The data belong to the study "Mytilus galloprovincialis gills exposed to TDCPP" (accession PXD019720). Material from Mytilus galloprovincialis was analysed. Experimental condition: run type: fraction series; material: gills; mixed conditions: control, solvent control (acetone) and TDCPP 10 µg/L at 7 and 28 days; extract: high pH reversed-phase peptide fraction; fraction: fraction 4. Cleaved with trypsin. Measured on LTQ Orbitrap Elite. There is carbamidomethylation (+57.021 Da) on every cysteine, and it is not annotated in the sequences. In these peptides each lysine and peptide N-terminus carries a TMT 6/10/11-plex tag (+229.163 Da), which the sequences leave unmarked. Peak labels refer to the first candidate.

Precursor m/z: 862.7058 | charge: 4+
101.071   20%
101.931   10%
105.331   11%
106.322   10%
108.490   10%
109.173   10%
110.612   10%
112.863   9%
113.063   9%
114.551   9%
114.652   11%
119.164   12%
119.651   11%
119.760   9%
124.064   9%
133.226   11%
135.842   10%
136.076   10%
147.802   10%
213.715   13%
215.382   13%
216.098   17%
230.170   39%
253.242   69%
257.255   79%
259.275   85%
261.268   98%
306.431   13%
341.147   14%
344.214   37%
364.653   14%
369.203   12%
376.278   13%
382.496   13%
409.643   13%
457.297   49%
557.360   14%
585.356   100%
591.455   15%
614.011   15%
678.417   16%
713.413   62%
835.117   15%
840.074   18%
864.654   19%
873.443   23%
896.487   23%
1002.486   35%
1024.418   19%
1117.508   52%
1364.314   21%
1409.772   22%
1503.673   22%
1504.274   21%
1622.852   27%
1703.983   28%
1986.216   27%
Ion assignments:
376.28: y1 +K
1703.98: y11
344.21: b1 +N
457.30: b2 +L
585.36: b3 +Q
713.41: b4 +Q
873.44: b5 +C
1002.49: b6 +E
1117.51: b7 +D
1503.67: b11
557.36: a3
101.07: immonium Q
230.17: intact tag
Assignment: NLQQCEDNNTGIQTQLDAVKDEVK, 90%
Monoisotopic mass: 3446.7920 Da
Error: +0.6 ppm
Share of listed intensity explained: 36%
From protein: Uncharacterized protein (MGAL_10B064782, A0A8B6HDP9)
Protein's organism: Mytilus galloprovincialis
Measured neutral mass: 3446.794 Da
Residues whose order the peaks leave open: N8-G11, I12-Q13, T14-V23